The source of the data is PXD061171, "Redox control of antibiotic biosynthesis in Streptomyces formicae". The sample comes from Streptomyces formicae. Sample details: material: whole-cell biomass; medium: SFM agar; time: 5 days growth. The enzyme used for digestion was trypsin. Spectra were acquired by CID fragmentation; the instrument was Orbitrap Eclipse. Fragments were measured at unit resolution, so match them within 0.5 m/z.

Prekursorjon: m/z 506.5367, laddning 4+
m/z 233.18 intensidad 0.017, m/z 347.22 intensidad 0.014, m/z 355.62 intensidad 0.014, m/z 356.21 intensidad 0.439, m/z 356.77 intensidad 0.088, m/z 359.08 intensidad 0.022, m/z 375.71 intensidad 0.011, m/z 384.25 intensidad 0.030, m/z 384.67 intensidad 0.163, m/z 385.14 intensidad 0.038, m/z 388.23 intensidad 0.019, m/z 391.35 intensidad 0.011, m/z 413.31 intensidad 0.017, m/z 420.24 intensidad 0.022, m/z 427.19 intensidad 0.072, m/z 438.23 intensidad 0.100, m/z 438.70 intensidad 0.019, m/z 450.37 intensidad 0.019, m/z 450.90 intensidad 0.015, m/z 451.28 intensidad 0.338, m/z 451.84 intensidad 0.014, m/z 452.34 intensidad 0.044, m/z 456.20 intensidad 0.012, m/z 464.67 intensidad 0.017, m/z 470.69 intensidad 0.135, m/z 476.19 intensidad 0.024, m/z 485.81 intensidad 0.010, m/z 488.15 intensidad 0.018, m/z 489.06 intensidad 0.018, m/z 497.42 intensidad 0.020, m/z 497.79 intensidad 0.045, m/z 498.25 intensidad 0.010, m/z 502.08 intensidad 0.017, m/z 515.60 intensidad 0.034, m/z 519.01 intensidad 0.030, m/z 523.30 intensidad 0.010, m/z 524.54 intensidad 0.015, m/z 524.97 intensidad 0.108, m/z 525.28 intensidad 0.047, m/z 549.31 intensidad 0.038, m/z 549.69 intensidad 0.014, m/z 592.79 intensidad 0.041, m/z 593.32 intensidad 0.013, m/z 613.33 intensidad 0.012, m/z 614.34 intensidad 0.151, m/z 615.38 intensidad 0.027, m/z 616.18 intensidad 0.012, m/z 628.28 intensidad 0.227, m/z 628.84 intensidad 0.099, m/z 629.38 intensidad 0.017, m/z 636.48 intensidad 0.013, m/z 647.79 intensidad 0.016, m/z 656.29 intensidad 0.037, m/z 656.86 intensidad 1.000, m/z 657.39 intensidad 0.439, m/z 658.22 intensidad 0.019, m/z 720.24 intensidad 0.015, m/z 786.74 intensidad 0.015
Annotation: {"451.28": "y1", "614.34": "y2", "356.21": "y3^2", "384.67": "y4^2", "420.24": "y5^2", "427.19": "b4^2", "549.31": "b6^2", "592.79": "b7^2", "628.28": "b8^2", "656.86": "b9^2", "615.38": "y2+i"}
Peptide: (+304.21)-YTQRPFSAGPYK(+304.21)
Match probability: 99%
Modifications: a TMTpro tag on the N-terminus and a TMTpro tag on K12; Precursor error: -0.3 ppm; Intensity explained: 59%; Bonds covered: 7 of 11; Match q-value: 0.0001; Neutral mass: 2022.118 Da; Order not fixed by the main ion series: Y1-R4, P5-F6